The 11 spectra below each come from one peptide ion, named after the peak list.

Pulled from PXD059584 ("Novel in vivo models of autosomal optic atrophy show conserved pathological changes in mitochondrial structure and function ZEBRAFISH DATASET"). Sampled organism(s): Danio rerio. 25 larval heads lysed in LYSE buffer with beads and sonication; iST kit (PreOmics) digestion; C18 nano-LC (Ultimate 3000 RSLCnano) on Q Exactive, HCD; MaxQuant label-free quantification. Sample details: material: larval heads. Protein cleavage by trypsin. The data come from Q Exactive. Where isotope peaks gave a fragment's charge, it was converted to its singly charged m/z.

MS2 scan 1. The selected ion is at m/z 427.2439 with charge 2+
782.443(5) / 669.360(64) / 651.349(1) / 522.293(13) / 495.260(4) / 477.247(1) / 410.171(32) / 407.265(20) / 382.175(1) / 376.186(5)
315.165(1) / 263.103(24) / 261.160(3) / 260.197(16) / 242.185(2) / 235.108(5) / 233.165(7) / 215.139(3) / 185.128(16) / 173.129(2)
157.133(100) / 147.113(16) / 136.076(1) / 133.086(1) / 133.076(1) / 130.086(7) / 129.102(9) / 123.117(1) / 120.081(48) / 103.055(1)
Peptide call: ALFDFLK (98%)
Share of listed intensity explained: 96%
Bonds covered: 6 of 6
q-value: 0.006
Order not fixed by the main ion series: none
Assigned peaks:
782.443(5) y6 / 669.360(64) y5 / 651.349(1) y5-H2O / 522.293(13) y4 / 495.260(4) n/a / 477.247(1) n/a / 410.171(32) int. FDF / 407.265(20) y3 / 382.175(1) n/a / 376.186(5) int. LFD
315.165(1) n/a / 263.103(24) int. FD / 261.160(3) int. LF / 260.197(16) y2 / 242.185(2) y2-H2O / 235.108(5) int. FD-CO / 233.165(7) int. LF-CO / 215.139(3) n/a / 185.128(16) b2 / 173.129(2) n/a
157.133(100) a2 / 147.113(16) y1 / 136.076(1) n/a / 133.086(1) n/a / 133.076(1) n/a / 130.086(7) y1-NH3 / 129.102(9) y1-H2O / 123.117(1) n/a / 120.081(48) imm. F / 103.055(1) n/a

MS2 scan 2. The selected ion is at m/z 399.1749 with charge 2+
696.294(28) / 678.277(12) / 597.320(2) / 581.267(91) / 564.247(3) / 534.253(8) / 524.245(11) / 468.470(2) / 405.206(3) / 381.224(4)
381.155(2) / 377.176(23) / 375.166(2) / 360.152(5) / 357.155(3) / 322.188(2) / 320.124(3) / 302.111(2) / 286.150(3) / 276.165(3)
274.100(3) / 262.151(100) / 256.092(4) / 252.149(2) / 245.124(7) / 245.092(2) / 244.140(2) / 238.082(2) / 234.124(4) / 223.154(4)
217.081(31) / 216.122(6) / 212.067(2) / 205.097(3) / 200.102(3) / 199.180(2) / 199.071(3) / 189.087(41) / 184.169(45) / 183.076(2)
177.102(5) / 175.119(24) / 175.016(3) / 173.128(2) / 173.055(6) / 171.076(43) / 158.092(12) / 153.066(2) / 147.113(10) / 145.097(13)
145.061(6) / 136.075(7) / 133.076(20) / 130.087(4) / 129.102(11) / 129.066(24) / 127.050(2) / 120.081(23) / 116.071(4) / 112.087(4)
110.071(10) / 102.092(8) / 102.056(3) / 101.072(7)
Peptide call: TDGFDSR (95%)
Share of listed intensity explained: 61%
Bonds covered: 6 of 6
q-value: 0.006
Protein match: SERPINE1 mRNA-binding protein 1 isoform X1 (serbp1a, F1Q5Q3)
Order not fixed by the main ion series: none
Assigned peaks:
696.294(28) y6 / 678.277(12) y6-H2O / 597.320(2) n/a / 581.267(91) y5 / 564.247(3) n/a / 534.253(8) n/a / 524.245(11) y4 / 468.470(2) n/a / 405.206(3) n/a / 381.224(4) n/a
381.155(2) n/a / 377.176(23) y3 / 375.166(2) n/a / 360.152(5) y3-NH3 / 357.155(3) n/a / 322.188(2) n/a / 320.124(3) int. DGF / 302.111(2) n/a / 286.150(3) n/a / 276.165(3) n/a
274.100(3) b3 / 262.151(100) y2 / 256.092(4) b3-H2O / 252.149(2) n/a / 245.124(7) y2-NH3 / 245.092(2) n/a / 244.140(2) y2-H2O / 238.082(2) n/a / 234.124(4) n/a / 223.154(4) n/a
217.081(31) b2 / 216.122(6) n/a / 212.067(2) n/a / 205.097(3) int. GF / 200.102(3) n/a / 199.180(2) n/a / 199.071(3) b2-H2O / 189.087(41) a2 / 184.169(45) n/a / 183.076(2) n/a
177.102(5) int. GF-CO / 175.119(24) y1 / 175.016(3) n/a / 173.128(2) n/a / 173.055(6) int. DG / 171.076(43) n/a / 158.092(12) y1-NH3 / 153.066(2) n/a / 147.113(10) n/a / 145.097(13) n/a
145.061(6) int. DG-CO / 136.075(7) n/a / 133.076(20) n/a / 130.087(4) n/a / 129.102(11) n/a / 129.066(24) n/a / 127.050(2) n/a / 120.081(23) imm. F / 116.071(4) n/a / 112.087(4) imm. R-NH3
110.071(10) n/a / 102.092(8) n/a / 102.056(3) n/a / 101.072(7) n/a

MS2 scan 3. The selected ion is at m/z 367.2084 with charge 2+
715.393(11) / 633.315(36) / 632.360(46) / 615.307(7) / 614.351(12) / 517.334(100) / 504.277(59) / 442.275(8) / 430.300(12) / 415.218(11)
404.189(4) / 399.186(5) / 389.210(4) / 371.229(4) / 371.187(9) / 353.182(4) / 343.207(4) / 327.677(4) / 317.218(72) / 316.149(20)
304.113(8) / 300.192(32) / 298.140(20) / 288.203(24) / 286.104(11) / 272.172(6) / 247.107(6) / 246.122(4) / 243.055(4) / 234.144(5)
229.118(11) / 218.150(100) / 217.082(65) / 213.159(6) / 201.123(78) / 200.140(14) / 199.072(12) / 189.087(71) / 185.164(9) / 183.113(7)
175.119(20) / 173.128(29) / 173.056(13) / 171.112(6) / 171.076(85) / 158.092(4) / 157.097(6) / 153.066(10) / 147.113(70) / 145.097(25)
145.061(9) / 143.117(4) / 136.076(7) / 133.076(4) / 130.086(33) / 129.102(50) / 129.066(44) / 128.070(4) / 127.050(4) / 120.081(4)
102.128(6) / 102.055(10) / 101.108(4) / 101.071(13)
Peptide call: TDSIVAK (98%)
Share of listed intensity explained: 63%
Bonds covered: 6 of 6
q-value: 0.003
Protein match: Small ribosomal subunit protein eS21 (rps21, Q7ZUG5)
Order not fixed by the main ion series: none
Assigned peaks:
715.393(11) n/a / 633.315(36) n/a / 632.360(46) y6 / 615.307(7) n/a / 614.351(12) y6-H2O / 517.334(100) y5 / 504.277(59) n/a / 442.275(8) n/a / 430.300(12) y4 / 415.218(11) int. DSIV
404.189(4) n/a / 399.186(5) b4-H2O / 389.210(4) n/a / 371.229(4) int. SIVA / 371.187(9) n/a / 353.182(4) n/a / 343.207(4) n/a / 327.677(4) n/a / 317.218(72) y3 / 316.149(20) int. DSI
304.113(8) b3 / 300.192(32) y3-NH3 / 298.140(20) int. DSI-H2O / 288.203(24) n/a / 286.104(11) b3-H2O / 272.172(6) n/a / 247.107(6) n/a / 246.122(4) n/a / 243.055(4) n/a / 234.144(5) n/a
229.118(11) n/a / 218.150(100) y2 / 217.082(65) b2 / 213.159(6) int. IV / 201.123(78) y2-NH3 / 200.140(14) y2-H2O / 199.072(12) b2-H2O / 189.087(71) a2 / 185.164(9) int. IV-CO / 183.113(7) n/a
175.119(20) n/a / 173.128(29) n/a / 173.056(13) n/a / 171.112(6) int. VA / 171.076(85) n/a / 158.092(4) n/a / 157.097(6) n/a / 153.066(10) n/a / 147.113(70) y1 / 145.097(25) n/a
145.061(9) n/a / 143.117(4) int. VA-CO / 136.076(7) n/a / 133.076(4) n/a / 130.086(33) y1-NH3 / 129.102(50) y1-H2O / 129.066(44) n/a / 128.070(4) n/a / 127.050(4) n/a / 120.081(4) n/a
102.128(6) n/a / 102.055(10) n/a / 101.108(4) imm. K / 101.071(13) n/a

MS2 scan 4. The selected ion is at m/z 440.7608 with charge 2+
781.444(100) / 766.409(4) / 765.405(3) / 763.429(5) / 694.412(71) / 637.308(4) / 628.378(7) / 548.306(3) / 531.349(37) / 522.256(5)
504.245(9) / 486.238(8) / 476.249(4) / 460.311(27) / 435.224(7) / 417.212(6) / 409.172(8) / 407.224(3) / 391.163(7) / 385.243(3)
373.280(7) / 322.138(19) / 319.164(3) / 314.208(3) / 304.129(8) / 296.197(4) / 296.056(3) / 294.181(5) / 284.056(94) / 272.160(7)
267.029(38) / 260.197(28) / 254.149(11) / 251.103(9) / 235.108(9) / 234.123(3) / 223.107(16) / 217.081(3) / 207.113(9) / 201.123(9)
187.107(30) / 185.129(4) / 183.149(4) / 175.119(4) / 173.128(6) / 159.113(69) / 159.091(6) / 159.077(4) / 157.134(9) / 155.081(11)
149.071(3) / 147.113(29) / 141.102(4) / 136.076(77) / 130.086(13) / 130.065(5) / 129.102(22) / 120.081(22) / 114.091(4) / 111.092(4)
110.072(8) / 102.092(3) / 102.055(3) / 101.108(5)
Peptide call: VSYASLLK (99%)
Share of listed intensity explained: 68%
Bonds covered: 7 of 7
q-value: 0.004
Protein match: Plectin (pleca, A0A8M9P1W1)
Order not fixed by the main ion series: none
Assigned peaks:
781.444(100) y7 / 766.409(4) n/a / 765.405(3) n/a / 763.429(5) y7-H2O / 694.412(71) y6 / 637.308(4) n/a / 628.378(7) n/a / 548.306(3) n/a / 531.349(37) y5 / 522.256(5) n/a
504.245(9) n/a / 486.238(8) n/a / 476.249(4) n/a / 460.311(27) y4 / 435.224(7) int. YASL / 417.212(6) n/a / 409.172(8) int. SYAS / 407.224(3) n/a / 391.163(7) n/a / 385.243(3) int. ASLL
373.280(7) y3 / 322.138(19) int. SYA / 319.164(3) n/a / 314.208(3) int. SLL / 304.129(8) int. SYA-H2O / 296.197(4) int. SLL-H2O / 296.056(3) n/a / 294.181(5) n/a / 284.056(94) n/a / 272.160(7) int. ASL
267.029(38) n/a / 260.197(28) y2 / 254.149(11) int. ASL-H2O / 251.103(9) int. SY / 235.108(9) int. YA / 234.123(3) n/a / 223.107(16) int. SY-CO / 217.081(3) n/a / 207.113(9) int. YA-CO / 201.123(9) int. SL
187.107(30) b2 / 185.129(4) n/a / 183.149(4) n/a / 175.119(4) n/a / 173.128(6) int. SL-CO / 159.113(69) a2 / 159.091(6) n/a / 159.077(4) int. AS / 157.134(9) n/a / 155.081(11) n/a
149.071(3) n/a / 147.113(29) y1 / 141.102(4) n/a / 136.076(77) imm. Y / 130.086(13) y1-NH3 / 130.065(5) n/a / 129.102(22) y1-H2O / 120.081(22) n/a / 114.091(4) n/a / 111.092(4) n/a
110.072(8) n/a / 102.092(3) n/a / 102.055(3) n/a / 101.108(5) imm. K

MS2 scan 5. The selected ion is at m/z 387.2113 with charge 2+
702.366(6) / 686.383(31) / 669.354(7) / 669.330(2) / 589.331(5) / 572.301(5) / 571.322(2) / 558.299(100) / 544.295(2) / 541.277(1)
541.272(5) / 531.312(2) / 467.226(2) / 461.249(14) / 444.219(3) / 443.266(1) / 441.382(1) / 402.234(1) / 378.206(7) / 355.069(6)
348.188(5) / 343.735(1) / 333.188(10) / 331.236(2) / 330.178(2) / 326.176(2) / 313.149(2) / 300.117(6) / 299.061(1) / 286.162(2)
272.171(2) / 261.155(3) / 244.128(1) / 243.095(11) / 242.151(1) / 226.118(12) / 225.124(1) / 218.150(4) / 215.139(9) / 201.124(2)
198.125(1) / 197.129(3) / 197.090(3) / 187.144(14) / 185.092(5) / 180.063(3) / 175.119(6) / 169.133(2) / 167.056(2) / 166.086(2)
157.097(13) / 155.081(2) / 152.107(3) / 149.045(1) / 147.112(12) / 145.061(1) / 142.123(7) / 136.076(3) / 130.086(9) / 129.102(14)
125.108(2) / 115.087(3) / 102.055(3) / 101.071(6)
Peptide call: SPQLSNK (90%)
Share of listed intensity explained: 33%
Bonds covered: 6 of 6
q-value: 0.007
Protein match: Protein disulfide-isomerase (pdia3, A0A8M1NXI0)
Order not fixed by the main ion series: none
Assigned peaks:
702.366(6) n/a / 686.383(31) y6 / 669.354(7) y6-NH3 / 669.330(2) n/a / 589.331(5) y5 / 572.301(5) y5-NH3 / 571.322(2) y5-H2O / 558.299(100) n/a / 544.295(2) n/a / 541.277(1) n/a
541.272(5) n/a / 531.312(2) n/a / 467.226(2) n/a / 461.249(14) n/a / 444.219(3) n/a / 443.266(1) n/a / 441.382(1) n/a / 402.234(1) n/a / 378.206(7) parent-H2O^2 / 355.069(6) n/a
348.188(5) y3 / 343.735(1) n/a / 333.188(10) n/a / 331.236(2) n/a / 330.178(2) y3-H2O / 326.176(2) n/a / 313.149(2) b3 / 300.117(6) n/a / 299.061(1) n/a / 286.162(2) y5-H2O^2
272.171(2) n/a / 261.155(3) y2 / 244.128(1) y2-NH3 / 243.095(11) n/a / 242.151(1) n/a / 226.118(12) n/a / 225.124(1) n/a / 218.150(4) n/a / 215.139(9) n/a / 201.124(2) n/a
198.125(1) n/a / 197.129(3) n/a / 197.090(3) n/a / 187.144(14) n/a / 185.092(5) b2 / 180.063(3) n/a / 175.119(6) n/a / 169.133(2) n/a / 167.056(2) n/a / 166.086(2) n/a
157.097(13) a2 / 155.081(2) n/a / 152.107(3) n/a / 149.045(1) n/a / 147.112(12) y1 / 145.061(1) n/a / 142.123(7) n/a / 136.076(3) n/a / 130.086(9) y1-NH3 / 129.102(14) y1-H2O
125.108(2) n/a / 115.087(3) n/a / 102.055(3) n/a / 101.071(6) imm. Q

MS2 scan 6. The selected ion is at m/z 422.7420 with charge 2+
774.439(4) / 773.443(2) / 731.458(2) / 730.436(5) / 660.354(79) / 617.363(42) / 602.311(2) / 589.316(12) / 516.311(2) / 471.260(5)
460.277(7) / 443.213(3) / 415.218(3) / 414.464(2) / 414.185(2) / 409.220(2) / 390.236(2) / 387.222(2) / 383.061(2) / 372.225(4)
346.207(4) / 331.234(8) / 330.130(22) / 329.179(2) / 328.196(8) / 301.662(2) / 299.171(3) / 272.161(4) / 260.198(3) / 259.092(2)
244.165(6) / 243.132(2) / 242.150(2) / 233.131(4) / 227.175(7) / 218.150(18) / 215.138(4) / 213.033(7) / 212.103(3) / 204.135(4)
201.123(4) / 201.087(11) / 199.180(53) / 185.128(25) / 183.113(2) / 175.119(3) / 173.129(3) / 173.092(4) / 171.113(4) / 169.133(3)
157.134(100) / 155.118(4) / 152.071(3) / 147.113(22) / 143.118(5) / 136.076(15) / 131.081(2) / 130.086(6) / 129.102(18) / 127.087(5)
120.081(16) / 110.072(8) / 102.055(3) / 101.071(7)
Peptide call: ALAEEIAK (98%)
Share of listed intensity explained: 57%
Bonds covered: 7 of 7
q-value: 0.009
Protein match: ATP synthase peripheral stalk subunit F6, mitochondrial (si:ch211-140m22.7, A0A8M3B5K9)
Order not fixed by the main ion series: none
Assigned peaks:
774.439(4) n/a / 773.443(2) y7 / 731.458(2) n/a / 730.436(5) n/a / 660.354(79) y6 / 617.363(42) n/a / 602.311(2) n/a / 589.316(12) y5 / 516.311(2) n/a / 471.260(5) n/a
460.277(7) y4 / 443.213(3) int. LAEE / 415.218(3) n/a / 414.464(2) n/a / 414.185(2) n/a / 409.220(2) n/a / 390.236(2) n/a / 387.222(2) y7^2 / 383.061(2) n/a / 372.225(4) n/a
346.207(4) n/a / 331.234(8) y3 / 330.130(22) int. AEE / 329.179(2) n/a / 328.196(8) n/a / 301.662(2) n/a / 299.171(3) n/a / 272.161(4) n/a / 260.198(3) n/a / 259.092(2) int. EE
244.165(6) n/a / 243.132(2) int. EI / 242.150(2) n/a / 233.131(4) n/a / 227.175(7) n/a / 218.150(18) y2 / 215.138(4) int. EI-CO / 213.033(7) n/a / 212.103(3) n/a / 204.135(4) n/a
201.123(4) y2-NH3 / 201.087(11) int. AE / 199.180(53) n/a / 185.128(25) b2 / 183.113(2) n/a / 175.119(3) n/a / 173.129(3) n/a / 173.092(4) int. AE-CO / 171.113(4) n/a / 169.133(3) n/a
157.134(100) a2 / 155.118(4) n/a / 152.071(3) n/a / 147.113(22) y1 / 143.118(5) n/a / 136.076(15) n/a / 131.081(2) n/a / 130.086(6) y1-NH3 / 129.102(18) y1-H2O / 127.087(5) n/a
120.081(16) n/a / 110.072(8) n/a / 102.055(3) imm. E / 101.071(7) n/a

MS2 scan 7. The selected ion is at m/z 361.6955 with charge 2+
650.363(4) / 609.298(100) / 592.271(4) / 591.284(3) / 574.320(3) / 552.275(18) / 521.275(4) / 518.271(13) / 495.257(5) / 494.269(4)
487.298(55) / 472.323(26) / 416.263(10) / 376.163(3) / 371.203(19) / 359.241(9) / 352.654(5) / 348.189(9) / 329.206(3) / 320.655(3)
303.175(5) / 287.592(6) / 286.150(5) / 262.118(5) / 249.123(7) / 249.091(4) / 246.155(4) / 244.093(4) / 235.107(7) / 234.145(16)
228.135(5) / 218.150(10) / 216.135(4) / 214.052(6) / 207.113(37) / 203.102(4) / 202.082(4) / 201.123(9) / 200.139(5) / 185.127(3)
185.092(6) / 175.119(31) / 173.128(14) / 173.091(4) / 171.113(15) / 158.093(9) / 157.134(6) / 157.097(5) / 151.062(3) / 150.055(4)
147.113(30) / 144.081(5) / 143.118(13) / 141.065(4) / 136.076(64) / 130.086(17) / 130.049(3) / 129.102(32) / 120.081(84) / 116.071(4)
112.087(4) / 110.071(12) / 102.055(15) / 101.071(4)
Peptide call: LGGFNSK (95%)
Share of listed intensity explained: 44%
Bonds covered: 6 of 6
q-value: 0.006
Protein match: Chromodomain-helicase-DNA-binding protein 4a isoform X1 (chd4a, A0A8M9PRM2)
Order not fixed by the main ion series: none
Assigned peaks:
650.363(4) n/a / 609.298(100) y6 / 592.271(4) y6-NH3 / 591.284(3) y6-H2O / 574.320(3) n/a / 552.275(18) y5 / 521.275(4) n/a / 518.271(13) n/a / 495.257(5) y4 / 494.269(4) n/a
487.298(55) n/a / 472.323(26) n/a / 416.263(10) n/a / 376.163(3) int. GGFN / 371.203(19) n/a / 359.241(9) n/a / 352.654(5) n/a / 348.189(9) y3 / 329.206(3) n/a / 320.655(3) n/a
303.175(5) n/a / 287.592(6) n/a / 286.150(5) n/a / 262.118(5) int. GGF / 249.123(7) n/a / 249.091(4) n/a / 246.155(4) n/a / 244.093(4) n/a / 235.107(7) n/a / 234.145(16) y2
228.135(5) b3 / 218.150(10) n/a / 216.135(4) y2-H2O / 214.052(6) n/a / 207.113(37) n/a / 203.102(4) n/a / 202.082(4) n/a / 201.123(9) n/a / 200.139(5) a3 / 185.127(3) n/a
185.092(6) n/a / 175.119(31) n/a / 173.128(14) n/a / 173.091(4) n/a / 171.113(15) b2 / 158.093(9) n/a / 157.134(6) n/a / 157.097(5) n/a / 151.062(3) n/a / 150.055(4) n/a
147.113(30) y1 / 144.081(5) n/a / 143.118(13) a2 / 141.065(4) n/a / 136.076(64) n/a / 130.086(17) y1-NH3 / 130.049(3) n/a / 129.102(32) y1-H2O / 120.081(84) imm. F / 116.071(4) n/a
112.087(4) n/a / 110.071(12) n/a / 102.055(15) n/a / 101.071(4) n/a

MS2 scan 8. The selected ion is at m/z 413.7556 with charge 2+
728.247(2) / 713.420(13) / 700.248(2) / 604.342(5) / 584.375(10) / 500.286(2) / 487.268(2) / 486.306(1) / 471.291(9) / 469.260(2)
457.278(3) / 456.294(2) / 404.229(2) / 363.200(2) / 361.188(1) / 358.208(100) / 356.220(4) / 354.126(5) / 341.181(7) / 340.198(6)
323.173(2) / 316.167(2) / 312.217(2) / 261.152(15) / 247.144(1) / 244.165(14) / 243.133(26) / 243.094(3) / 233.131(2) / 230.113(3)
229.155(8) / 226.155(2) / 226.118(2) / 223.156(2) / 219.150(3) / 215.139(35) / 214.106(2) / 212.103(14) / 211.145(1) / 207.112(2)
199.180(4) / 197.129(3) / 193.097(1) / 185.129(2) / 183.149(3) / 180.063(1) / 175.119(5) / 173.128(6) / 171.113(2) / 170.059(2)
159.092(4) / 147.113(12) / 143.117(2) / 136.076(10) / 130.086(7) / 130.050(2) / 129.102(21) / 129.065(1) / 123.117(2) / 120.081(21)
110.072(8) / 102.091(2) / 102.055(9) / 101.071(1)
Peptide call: IEIIPNK (95%)
Share of listed intensity explained: 65%
Bonds covered: 6 of 6
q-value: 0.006
Protein match: Heat shock protein 90, alpha (cytosolic), class A member 1, Tandem duplicate 2 (hsp90aa1.2, Q5RG12)
Order not fixed by the main ion series: none
Assigned peaks:
728.247(2) n/a / 713.420(13) y6 / 700.248(2) n/a / 604.342(5) n/a / 584.375(10) y5 / 500.286(2) n/a / 487.268(2) n/a / 486.306(1) n/a / 471.291(9) y4 / 469.260(2) n/a
457.278(3) n/a / 456.294(2) n/a / 404.229(2) n/a / 363.200(2) n/a / 361.188(1) n/a / 358.208(100) y3 / 356.220(4) b3 / 354.126(5) n/a / 341.181(7) y3-NH3 / 340.198(6) y3-H2O
323.173(2) n/a / 316.167(2) n/a / 312.217(2) n/a / 261.152(15) y2 / 247.144(1) n/a / 244.165(14) n/a / 243.133(26) b2 / 243.094(3) n/a / 233.131(2) n/a / 230.113(3) n/a
229.155(8) n/a / 226.155(2) n/a / 226.118(2) n/a / 223.156(2) n/a / 219.150(3) n/a / 215.139(35) a2 / 214.106(2) n/a / 212.103(14) int. PN / 211.145(1) int. IP / 207.112(2) n/a
199.180(4) n/a / 197.129(3) n/a / 193.097(1) n/a / 185.129(2) n/a / 183.149(3) int. IP-CO / 180.063(1) n/a / 175.119(5) n/a / 173.128(6) n/a / 171.113(2) n/a / 170.059(2) n/a
159.092(4) n/a / 147.113(12) y1 / 143.117(2) n/a / 136.076(10) n/a / 130.086(7) y1-NH3 / 130.050(2) n/a / 129.102(21) y1-H2O / 129.065(1) n/a / 123.117(2) n/a / 120.081(21) n/a
110.072(8) n/a / 102.091(2) n/a / 102.055(9) imm. E / 101.071(1) n/a

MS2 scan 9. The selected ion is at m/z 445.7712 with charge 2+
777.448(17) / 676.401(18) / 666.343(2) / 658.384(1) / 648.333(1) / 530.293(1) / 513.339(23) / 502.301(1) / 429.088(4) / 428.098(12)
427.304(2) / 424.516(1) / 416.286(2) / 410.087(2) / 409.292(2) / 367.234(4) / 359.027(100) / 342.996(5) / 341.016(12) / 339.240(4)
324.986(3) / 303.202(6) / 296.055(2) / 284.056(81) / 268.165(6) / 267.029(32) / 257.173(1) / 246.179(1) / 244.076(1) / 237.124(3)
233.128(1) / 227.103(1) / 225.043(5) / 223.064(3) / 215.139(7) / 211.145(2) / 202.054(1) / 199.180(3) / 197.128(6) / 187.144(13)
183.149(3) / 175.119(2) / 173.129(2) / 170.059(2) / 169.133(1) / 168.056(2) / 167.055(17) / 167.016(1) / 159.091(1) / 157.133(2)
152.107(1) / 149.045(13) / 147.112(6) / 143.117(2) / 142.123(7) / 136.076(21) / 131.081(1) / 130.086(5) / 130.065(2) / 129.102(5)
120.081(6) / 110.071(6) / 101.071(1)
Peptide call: ITYPLGVK (99%)
Share of listed intensity explained: 28%
Bonds covered: 7 of 7
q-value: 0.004
Protein match: Sister chromatid cohesion protein PDS5 homolog A (pds5a, A1L1F4)
Order not fixed by the main ion series: none
Assigned peaks:
777.448(17) y7 / 676.401(18) y6 / 666.343(2) n/a / 658.384(1) n/a / 648.333(1) n/a / 530.293(1) n/a / 513.339(23) y5 / 502.301(1) n/a / 429.088(4) n/a / 428.098(12) n/a
427.304(2) n/a / 424.516(1) n/a / 416.286(2) y4 / 410.087(2) n/a / 409.292(2) n/a / 367.234(4) int. PLGV / 359.027(100) n/a / 342.996(5) n/a / 341.016(12) n/a / 339.240(4) n/a
324.986(3) n/a / 303.202(6) y3 / 296.055(2) n/a / 284.056(81) n/a / 268.165(6) int. PLG / 267.029(32) n/a / 257.173(1) y5^2 / 246.179(1) y2 / 244.076(1) n/a / 237.124(3) n/a
233.128(1) n/a / 227.103(1) n/a / 225.043(5) n/a / 223.064(3) n/a / 215.139(7) b2 / 211.145(2) n/a / 202.054(1) n/a / 199.180(3) n/a / 197.128(6) b2-H2O / 187.144(13) a2
183.149(3) n/a / 175.119(2) n/a / 173.129(2) n/a / 170.059(2) n/a / 169.133(1) n/a / 168.056(2) n/a / 167.055(17) n/a / 167.016(1) n/a / 159.091(1) n/a / 157.133(2) n/a
152.107(1) n/a / 149.045(13) n/a / 147.112(6) y1 / 143.117(2) n/a / 142.123(7) n/a / 136.076(21) imm. Y / 131.081(1) n/a / 130.086(5) y1-NH3 / 130.065(2) n/a / 129.102(5) y1-H2O
120.081(6) n/a / 110.071(6) n/a / 101.071(1) n/a

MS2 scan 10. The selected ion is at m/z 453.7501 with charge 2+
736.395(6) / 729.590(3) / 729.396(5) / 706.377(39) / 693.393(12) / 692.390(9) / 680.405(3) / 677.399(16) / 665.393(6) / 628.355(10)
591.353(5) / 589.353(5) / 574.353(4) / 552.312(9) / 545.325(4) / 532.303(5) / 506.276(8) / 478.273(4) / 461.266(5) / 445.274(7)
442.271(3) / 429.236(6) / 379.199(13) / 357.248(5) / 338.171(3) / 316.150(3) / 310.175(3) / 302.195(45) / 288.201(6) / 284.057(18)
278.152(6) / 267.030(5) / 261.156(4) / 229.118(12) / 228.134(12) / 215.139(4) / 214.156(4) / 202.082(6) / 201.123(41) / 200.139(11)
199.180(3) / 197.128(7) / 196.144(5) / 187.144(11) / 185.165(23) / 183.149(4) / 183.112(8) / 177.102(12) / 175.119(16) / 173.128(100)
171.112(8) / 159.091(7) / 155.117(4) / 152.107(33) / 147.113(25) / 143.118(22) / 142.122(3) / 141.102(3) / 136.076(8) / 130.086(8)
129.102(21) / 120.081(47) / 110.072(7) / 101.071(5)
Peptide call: SLDLVTMK (90%)
Share of listed intensity explained: 36%
Bonds covered: 6 of 7
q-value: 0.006
Order not fixed by the main ion series: S1-L2
Assigned peaks:
736.395(6) n/a / 729.590(3) n/a / 729.396(5) n/a / 706.377(39) y6 / 693.393(12) n/a / 692.390(9) n/a / 680.405(3) n/a / 677.399(16) n/a / 665.393(6) n/a / 628.355(10) n/a
591.353(5) y5 / 589.353(5) n/a / 574.353(4) n/a / 552.312(9) n/a / 545.325(4) n/a / 532.303(5) n/a / 506.276(8) n/a / 478.273(4) y4 / 461.266(5) n/a / 445.274(7) n/a
442.271(3) n/a / 429.236(6) b4 / 379.199(13) y3 / 357.248(5) n/a / 338.171(3) n/a / 316.150(3) b3 / 310.175(3) n/a / 302.195(45) n/a / 288.201(6) n/a / 284.057(18) n/a
278.152(6) y2 / 267.030(5) n/a / 261.156(4) n/a / 229.118(12) n/a / 228.134(12) n/a / 215.139(4) n/a / 214.156(4) n/a / 202.082(6) n/a / 201.123(41) b2 / 200.139(11) n/a
199.180(3) n/a / 197.128(7) n/a / 196.144(5) n/a / 187.144(11) n/a / 185.165(23) n/a / 183.149(4) n/a / 183.112(8) b2-H2O / 177.102(12) n/a / 175.119(16) n/a / 173.128(100) a2
171.112(8) n/a / 159.091(7) n/a / 155.117(4) n/a / 152.107(33) n/a / 147.113(25) y1 / 143.118(22) n/a / 142.122(3) n/a / 141.102(3) n/a / 136.076(8) n/a / 130.086(8) y1-NH3
129.102(21) y1-H2O / 120.081(47) n/a / 110.072(7) n/a / 101.071(5) n/a

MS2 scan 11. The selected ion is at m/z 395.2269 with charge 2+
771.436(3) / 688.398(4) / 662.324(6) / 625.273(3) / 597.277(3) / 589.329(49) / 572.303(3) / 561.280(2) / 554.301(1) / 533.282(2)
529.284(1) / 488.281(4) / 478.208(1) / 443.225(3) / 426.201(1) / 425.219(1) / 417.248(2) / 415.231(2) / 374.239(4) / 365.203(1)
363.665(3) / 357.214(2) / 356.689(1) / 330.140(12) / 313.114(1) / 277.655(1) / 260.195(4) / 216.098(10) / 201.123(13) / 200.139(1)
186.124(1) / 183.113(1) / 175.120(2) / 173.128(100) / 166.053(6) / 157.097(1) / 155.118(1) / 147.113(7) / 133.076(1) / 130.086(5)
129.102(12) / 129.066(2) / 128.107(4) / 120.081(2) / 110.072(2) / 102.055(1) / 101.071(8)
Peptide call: TVTNNLK (95%)
Share of listed intensity explained: 77%
Bonds covered: 6 of 6
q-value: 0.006
Protein match: Tropomyosin alpha-1 chain isoform X18 (tpm1, A0AB32TJD6)
Order not fixed by the main ion series: none
Assigned peaks:
771.436(3) n/a / 688.398(4) y6 / 662.324(6) n/a / 625.273(3) n/a / 597.277(3) n/a / 589.329(49) y5 / 572.303(3) y5-NH3 / 561.280(2) n/a / 554.301(1) n/a / 533.282(2) n/a
529.284(1) n/a / 488.281(4) y4 / 478.208(1) n/a / 443.225(3) int. TNNL / 426.201(1) n/a / 425.219(1) n/a / 417.248(2) n/a / 415.231(2) n/a / 374.239(4) y3 / 365.203(1) n/a
363.665(3) n/a / 357.214(2) y3-NH3 / 356.689(1) n/a / 330.140(12) int. TNN / 313.114(1) n/a / 277.655(1) n/a / 260.195(4) y2 / 216.098(10) int. TN / 201.123(13) b2 / 200.139(1) n/a
186.124(1) n/a / 183.113(1) b2-H2O / 175.120(2) n/a / 173.128(100) a2 / 166.053(6) n/a / 157.097(1) n/a / 155.118(1) n/a / 147.113(7) y1 / 133.076(1) n/a / 130.086(5) y1-NH3
129.102(12) y1-H2O / 129.066(2) n/a / 128.107(4) n/a / 120.081(2) n/a / 110.072(2) n/a / 102.055(1) n/a / 101.071(8) n/a